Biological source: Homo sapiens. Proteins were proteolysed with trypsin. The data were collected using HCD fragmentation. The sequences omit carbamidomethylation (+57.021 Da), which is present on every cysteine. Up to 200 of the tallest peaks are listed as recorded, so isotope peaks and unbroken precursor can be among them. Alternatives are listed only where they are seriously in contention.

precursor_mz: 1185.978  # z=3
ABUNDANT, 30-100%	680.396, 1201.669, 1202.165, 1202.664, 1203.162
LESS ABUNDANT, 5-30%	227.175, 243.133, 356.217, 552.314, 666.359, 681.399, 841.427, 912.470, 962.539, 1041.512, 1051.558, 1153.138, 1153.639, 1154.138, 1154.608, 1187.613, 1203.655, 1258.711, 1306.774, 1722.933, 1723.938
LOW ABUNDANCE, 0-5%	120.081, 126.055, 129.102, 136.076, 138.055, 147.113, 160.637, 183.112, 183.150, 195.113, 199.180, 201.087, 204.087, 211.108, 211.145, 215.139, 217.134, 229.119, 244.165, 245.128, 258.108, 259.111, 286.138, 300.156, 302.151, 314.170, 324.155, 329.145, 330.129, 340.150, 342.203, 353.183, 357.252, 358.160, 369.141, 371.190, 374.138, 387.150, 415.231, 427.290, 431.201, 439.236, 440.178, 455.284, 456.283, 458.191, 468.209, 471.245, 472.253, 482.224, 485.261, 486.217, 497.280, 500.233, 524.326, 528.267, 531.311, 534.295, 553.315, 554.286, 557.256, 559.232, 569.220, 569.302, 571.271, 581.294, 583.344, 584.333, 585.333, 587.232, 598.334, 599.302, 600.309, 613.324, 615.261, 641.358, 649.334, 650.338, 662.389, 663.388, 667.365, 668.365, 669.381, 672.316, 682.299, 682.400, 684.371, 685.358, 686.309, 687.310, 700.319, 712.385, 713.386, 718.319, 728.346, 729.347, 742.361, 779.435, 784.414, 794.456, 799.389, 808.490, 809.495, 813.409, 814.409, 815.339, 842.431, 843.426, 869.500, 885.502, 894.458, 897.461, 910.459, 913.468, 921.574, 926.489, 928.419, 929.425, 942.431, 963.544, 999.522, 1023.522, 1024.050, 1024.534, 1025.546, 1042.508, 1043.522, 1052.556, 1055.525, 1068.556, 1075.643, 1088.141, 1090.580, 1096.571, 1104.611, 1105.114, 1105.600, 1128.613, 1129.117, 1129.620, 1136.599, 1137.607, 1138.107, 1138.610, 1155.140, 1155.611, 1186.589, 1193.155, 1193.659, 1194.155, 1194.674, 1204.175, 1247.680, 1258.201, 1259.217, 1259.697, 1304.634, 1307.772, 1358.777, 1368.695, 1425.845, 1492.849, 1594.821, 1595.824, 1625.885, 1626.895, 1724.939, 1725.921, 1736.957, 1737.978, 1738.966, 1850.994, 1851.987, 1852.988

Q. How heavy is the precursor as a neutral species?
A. It is 3554.912 Da, since (m/z − 1.00728) × 3 gives that value.

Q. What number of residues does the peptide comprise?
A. It contains 33 residues.

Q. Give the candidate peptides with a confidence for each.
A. ILEVEGAEAEIPPPFINPFWGGSALLKPPEPIK (prob. 99%)

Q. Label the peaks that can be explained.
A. y1 (147.113); y3 (357.252); y5 (583.344); y6 (680.396); y7 (808.490); y8 (921.574); y13 (1306.774); y14 (1492.849); y16 (1736.957); y17 (1850.994); y20^2+ (1104.611); y21^2+ (1153.138); y22^2+ (1201.669); y23^2+ (1258.201); b2 (227.175); b3 (356.217); b4 (455.284); b5 (584.333); b7 (712.385); b8 (841.427); b9 (912.470); b10 (1041.512); y1-H2O (129.102); y6-H2O (662.389); y22-NH3^2+ (1193.155); b9-H2O (894.458); a2 (199.180); a4 (427.290); internal IP-CO (183.150); internal PP (195.113); internal AE (201.087); internal EV-H2O (211.108); internal IP (211.145); internal LE-CO (215.139); internal PF-CO (217.134); internal EV (229.119); internal LE (243.133); internal PF (245.128); internal EGA (258.108); internal VEG (286.138); internal AEI (314.170); internal PPE (324.155); internal GAEA (329.145); internal EAE (330.129); internal EVE-H2O (340.150); internal LEV (342.203); internal EVE (358.160); internal EGAE (387.150); internal PPPF (439.236); internal LEVE (471.245); internal PFIN (472.253); internal PPEPI (534.295); internal PPPFI (552.314); internal PPPFIN (666.359); immonium F (120.081); internal EGA isotope (259.111); internal PPPFI isotope (553.315); b5 isotope (585.333); y6-H2O isotope (663.388); internal PPPFIN isotope (667.365); internal PPPFIN 2nd isotope (668.365); y6 isotope (681.399); y6 2nd isotope (682.400); b7 isotope (713.386); y7 isotope (809.495); b8 isotope (842.431); b9 isotope (913.468); b10 isotope (1042.508); y20^2+ isotope (1105.114); y21^2+ isotope (1153.639); y21^2+ 2nd isotope (1154.138); y22-NH3^2+ isotope (1193.659); y22-NH3^2+ 2nd isotope (1194.155); y22^2+ isotope (1202.165); y22^2+ 2nd isotope (1202.664); y22^2+ 3rd isotope (1203.162); y23^2+ isotope (1258.711); y23^2+ 2nd isotope (1259.217); y13 isotope (1307.772); y17 isotope (1851.987); y17 2nd isotope (1852.988)